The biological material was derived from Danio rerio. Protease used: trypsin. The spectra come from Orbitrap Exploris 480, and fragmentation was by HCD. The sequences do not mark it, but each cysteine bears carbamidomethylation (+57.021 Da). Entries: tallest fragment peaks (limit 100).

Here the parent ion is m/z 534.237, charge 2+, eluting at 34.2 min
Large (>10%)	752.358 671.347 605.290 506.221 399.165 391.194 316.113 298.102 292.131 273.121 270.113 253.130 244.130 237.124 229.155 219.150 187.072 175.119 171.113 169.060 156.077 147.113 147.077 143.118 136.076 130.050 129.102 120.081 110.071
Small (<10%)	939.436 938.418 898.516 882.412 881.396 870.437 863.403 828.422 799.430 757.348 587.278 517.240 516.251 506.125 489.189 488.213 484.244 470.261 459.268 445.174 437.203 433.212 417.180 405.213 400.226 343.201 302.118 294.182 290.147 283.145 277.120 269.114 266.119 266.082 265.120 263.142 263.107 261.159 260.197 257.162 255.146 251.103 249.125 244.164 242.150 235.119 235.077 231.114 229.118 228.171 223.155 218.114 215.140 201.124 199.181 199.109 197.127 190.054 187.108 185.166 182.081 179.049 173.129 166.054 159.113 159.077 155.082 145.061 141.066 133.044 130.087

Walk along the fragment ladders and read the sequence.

With m/z 534.237 and charge 2+, the precursor has a neutral mass of 1066.459 Da.

From the C-terminus, the y series, with water plus one proton (19.018) as its origin:
y1 175.119: +156.101 = R
y2 290.147: +115.028 = D
y3 391.194: +101.047 = T
y4 506.221: +115.027 = D
y5 605.290: +99.069 = V
y6 752.358: +147.068 = F
y7 881.396: +129.038 = E
y8 938.418: +57.022 = G
From the last y ion up to MH+: 129.05 = E

b series read N-terminus first; origin at a proton (1.007):
b 187.072: +186.065 = a gap, perhaps W, or A + D, or E + G
b 316.113: +129.041 = E

Matched peptide: EGEFVDTDR. Calculated mass: 1066.457 Da.

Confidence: almost certain, 99%
Fragment ions:
immonium F 120.081
a2 159.077
b2-H2O 169.060
y1 175.119
b2 187.072
internal-EF-CO 249.125
y2-NH3 273.121
internal-EF 277.120
y2 290.147
b3-H2O 298.102
b3 316.113
y3 391.194
internal-GEFV 433.212
b4-H2O 445.174
y4-H2O 488.213
y4-NH3 489.189
y4 506.221
y5-H2O 587.278
y5 605.290
y6 752.358
y7 881.396
y8 938.418